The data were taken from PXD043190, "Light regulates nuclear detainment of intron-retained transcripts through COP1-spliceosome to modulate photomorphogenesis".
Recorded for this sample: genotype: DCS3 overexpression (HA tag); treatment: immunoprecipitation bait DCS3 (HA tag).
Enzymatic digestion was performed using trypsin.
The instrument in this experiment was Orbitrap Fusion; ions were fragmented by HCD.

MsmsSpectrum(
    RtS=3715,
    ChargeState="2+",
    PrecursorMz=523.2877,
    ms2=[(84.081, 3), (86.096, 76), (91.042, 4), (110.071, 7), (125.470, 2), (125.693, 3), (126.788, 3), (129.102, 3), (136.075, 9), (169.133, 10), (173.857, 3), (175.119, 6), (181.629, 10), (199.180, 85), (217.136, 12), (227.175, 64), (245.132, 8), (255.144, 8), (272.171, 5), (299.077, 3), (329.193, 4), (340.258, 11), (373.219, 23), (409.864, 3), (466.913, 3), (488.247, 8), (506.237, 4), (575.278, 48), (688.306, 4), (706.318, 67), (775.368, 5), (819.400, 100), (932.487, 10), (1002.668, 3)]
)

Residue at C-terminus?
That is arginine (R).

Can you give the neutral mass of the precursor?
Neutral mass: 1044.561 Da; formula: (m/z − 1.00728) × 2.

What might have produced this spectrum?
LLLMSDTPR
Estimated probability: 99%
Next best: none

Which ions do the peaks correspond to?
175.119,y1
272.171,y2
373.219,y3
488.247,y4
575.278,y5
706.318,y6
819.400,y7
932.487,y8
227.175,b2
340.258,b3
255.144,y2-NH3
688.306,y6-H2O
199.180,a2
217.136,internal LM-CO
245.132,internal LM
86.096,immonium L/I

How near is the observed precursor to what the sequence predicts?
m/z calculated: 523.2892. Resulting error: -2.8 ppm.

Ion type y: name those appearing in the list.
y1, y2, y3, y4, y5, y6, y7 and y8.

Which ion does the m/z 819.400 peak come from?
Ion: y7. m/z: 819.400. Corresponds to the last 7 residues (LMSDTPR), charge 1+.